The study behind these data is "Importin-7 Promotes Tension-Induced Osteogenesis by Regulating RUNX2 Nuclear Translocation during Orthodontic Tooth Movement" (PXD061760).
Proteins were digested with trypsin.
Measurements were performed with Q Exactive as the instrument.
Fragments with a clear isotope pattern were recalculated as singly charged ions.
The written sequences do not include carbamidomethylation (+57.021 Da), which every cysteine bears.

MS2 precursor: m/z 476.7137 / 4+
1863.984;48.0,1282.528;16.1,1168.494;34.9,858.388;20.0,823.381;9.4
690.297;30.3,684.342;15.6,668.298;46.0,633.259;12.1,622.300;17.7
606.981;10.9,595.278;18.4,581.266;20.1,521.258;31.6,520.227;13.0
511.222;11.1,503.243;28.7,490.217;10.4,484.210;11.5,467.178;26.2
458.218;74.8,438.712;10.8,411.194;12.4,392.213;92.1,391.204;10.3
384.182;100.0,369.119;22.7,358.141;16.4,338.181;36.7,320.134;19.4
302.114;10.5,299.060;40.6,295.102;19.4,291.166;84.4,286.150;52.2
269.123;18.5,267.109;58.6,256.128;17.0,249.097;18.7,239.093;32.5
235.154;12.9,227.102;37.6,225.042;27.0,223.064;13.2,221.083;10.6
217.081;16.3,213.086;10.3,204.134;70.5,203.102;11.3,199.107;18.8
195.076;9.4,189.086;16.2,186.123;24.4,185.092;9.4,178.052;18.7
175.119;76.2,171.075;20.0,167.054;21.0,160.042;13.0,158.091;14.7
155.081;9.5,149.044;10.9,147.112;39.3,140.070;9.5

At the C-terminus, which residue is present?
K (lysine).

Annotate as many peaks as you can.
147.112 is y1 | 204.134 is y2 | 291.166 is y3 | 392.213 is y4 | 521.258 is y5 | 622.300 is y6 | 267.109 is b2 | 595.278 is b5 | 411.194 is b7++ | 520.227 is b9++ | 1168.494 is b10 | 1282.528 is b11 | 186.123 is y2-H2O | 503.243 is y5-H2O | 249.097 is b2-H2O | 320.134 is b3-H2O | 511.222 is b9-H2O++ | 633.259 is b11-NH3++ | 358.141 is internal PEM

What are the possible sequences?
HEAEKPEMSENTETSGK [high]

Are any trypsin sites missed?
Missed sites: 0.

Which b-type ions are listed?
b2, b5, b7, b9, b10 and b11.

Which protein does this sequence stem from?
LIM domain and actin-binding protein 1 (Lima1, F1LR10), residues 170 to 186.